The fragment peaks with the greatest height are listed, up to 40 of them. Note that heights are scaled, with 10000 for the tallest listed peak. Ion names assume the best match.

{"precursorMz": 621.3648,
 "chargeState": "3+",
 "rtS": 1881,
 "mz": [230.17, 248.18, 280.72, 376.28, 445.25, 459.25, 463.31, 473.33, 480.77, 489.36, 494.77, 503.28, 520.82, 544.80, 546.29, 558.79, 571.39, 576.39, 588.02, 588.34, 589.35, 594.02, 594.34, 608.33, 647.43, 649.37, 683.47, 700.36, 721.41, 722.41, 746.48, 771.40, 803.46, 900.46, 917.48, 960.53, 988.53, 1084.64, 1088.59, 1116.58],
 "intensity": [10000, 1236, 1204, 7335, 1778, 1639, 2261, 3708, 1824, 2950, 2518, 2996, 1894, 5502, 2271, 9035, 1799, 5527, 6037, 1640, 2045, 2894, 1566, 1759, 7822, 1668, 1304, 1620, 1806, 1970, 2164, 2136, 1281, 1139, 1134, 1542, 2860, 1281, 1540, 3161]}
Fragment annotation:
  376.28 y(1)+
  489.36 y(2)+
  576.39 y(3)+
  647.43 y(4)+
  917.48 b(6)+
  459.25 b(6)++
  988.53 b(7)+
  494.77 b(7)++
  1116.58 b(8)+
  558.79 b(8)++
  608.33 b(9)++
  900.46 b(6)-NH3+
  960.53 a(7)+
  1088.59 a(8)+
  230.17 tag ion
Likeliest peptide: (tmt)-TREETAAQVASLK(tmt)
Estimated confidence: almost certain
Mods: a TMT 6/10/11-plex tag on the N-terminus and a TMT 6/10/11-plex tag on K13
Molecular formula: C74[13C]8H142N20[15N]2O26
Monoisotopic mass: 1861.0675 Da
Mass error: +2.7 ppm
Explained intensity: 52%
Source protein: Polycystin-2 (PKD2, Q13563)
Residues: 398-410
Observed mass: 1861.073 Da
Residues the ladder does not order: T1-A6

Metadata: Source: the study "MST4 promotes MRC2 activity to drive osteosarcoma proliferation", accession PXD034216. Organism(s): Homo sapiens. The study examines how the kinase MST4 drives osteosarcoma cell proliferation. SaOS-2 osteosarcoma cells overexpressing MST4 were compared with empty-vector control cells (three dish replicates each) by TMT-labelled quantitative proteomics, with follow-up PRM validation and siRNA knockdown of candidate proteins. Sample conditions: strain: SaOS-2; material: osteosarcoma cells; tmt mix: MST4 overexpression and empty vector control, three replicates each. Digested with trypsin. The fragmentation method was HCD, and the measurements were made on Orbitrap Fusion.